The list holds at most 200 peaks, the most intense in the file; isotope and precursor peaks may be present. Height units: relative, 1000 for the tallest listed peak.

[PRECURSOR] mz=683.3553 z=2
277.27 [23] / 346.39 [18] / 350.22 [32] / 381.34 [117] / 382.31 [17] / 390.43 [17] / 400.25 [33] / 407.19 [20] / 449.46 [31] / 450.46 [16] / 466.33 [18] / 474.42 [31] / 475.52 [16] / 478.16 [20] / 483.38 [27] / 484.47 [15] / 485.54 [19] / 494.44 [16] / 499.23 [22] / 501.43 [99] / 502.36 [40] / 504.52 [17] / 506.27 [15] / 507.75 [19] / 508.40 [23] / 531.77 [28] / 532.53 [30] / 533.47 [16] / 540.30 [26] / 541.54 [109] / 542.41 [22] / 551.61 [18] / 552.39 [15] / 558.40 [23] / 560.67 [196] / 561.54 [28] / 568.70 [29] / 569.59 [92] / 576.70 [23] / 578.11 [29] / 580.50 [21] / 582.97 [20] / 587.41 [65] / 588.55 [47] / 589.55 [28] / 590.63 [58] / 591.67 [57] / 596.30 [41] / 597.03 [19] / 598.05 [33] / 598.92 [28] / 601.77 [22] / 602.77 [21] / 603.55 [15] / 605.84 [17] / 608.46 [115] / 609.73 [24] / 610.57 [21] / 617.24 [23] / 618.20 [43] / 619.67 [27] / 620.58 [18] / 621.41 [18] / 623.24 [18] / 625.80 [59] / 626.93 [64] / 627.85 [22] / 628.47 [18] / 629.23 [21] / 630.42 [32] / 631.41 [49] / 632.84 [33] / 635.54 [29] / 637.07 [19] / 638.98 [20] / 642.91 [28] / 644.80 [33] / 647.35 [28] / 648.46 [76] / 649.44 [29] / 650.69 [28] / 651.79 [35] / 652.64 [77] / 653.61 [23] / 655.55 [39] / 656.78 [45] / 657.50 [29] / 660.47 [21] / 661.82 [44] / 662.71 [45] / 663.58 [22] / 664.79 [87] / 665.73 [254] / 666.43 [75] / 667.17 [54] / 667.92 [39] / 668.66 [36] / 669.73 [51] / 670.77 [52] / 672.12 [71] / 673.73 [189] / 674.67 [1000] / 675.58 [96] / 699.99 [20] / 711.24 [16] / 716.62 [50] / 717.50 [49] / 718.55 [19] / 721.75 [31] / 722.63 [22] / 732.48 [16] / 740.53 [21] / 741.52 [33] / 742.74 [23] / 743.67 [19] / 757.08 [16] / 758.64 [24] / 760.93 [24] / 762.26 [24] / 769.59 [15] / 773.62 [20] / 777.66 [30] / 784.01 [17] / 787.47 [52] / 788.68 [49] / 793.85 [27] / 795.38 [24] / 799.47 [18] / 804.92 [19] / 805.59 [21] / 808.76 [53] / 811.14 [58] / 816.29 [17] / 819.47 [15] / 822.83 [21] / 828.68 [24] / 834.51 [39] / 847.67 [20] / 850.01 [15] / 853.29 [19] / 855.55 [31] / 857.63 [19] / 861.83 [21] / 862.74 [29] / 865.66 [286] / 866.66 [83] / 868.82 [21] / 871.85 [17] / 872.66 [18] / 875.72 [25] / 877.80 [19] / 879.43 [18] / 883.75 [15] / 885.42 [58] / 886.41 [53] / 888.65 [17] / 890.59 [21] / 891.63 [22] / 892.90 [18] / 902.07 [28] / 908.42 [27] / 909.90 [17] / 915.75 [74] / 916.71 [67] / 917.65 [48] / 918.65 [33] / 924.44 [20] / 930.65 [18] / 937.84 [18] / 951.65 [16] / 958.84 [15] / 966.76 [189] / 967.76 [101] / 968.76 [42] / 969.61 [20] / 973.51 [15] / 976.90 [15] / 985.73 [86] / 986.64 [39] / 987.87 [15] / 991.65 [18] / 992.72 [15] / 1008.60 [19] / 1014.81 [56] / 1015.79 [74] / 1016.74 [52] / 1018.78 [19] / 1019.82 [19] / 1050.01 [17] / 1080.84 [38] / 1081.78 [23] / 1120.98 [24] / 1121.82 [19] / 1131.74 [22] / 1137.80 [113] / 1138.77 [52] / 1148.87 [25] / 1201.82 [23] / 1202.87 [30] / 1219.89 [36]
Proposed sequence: DLGNTGSINIYAK, 99%
Molecular formula: C59H96N16O21 | Monoisotopic mass: 1364.6936 Da | Explained intensity: 34% | Measured neutral mass: 1364.696 Da | Stretches of unproven order: D1-L2, S7-I8, N9-I10, Y11-K13
What each peak is:
381.34  y3
608.46  y5
865.66  y8
966.76  y9
1080.84  y10
1137.80  y11
569.59  y11 2+
501.43  b5
558.40  b6
758.64  b8
985.73  b10
847.67  y8-H2O
560.67  y11-H2O 2+
483.38  b5-H2O
740.53  b8-H2O
741.52  b8-NH3
855.55  b9-NH3
1131.74  b11-NH3
674.67  parent-H2O 2+
502.36  b5 M+1
866.66  y8 M+1
967.76  y9 M+1
986.64  b10 M+1
1081.78  y10 M+1
1138.77  y11 M+1

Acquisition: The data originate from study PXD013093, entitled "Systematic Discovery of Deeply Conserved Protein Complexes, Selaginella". The biological material was derived from Selaginella moellendorffii. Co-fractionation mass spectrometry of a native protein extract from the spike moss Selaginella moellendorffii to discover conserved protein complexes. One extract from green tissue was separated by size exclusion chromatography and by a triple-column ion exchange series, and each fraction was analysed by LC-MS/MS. Experimental condition: run type: fraction series; material: green tissue; extract: native protein extract, size exclusion chromatography; fraction: SEC fraction 06. The peptides result from digestion with trypsin. MS used: Orbitrap Fusion Lumos. Low-resolution MS/MS; allow 0.5 m/z on fragment masses.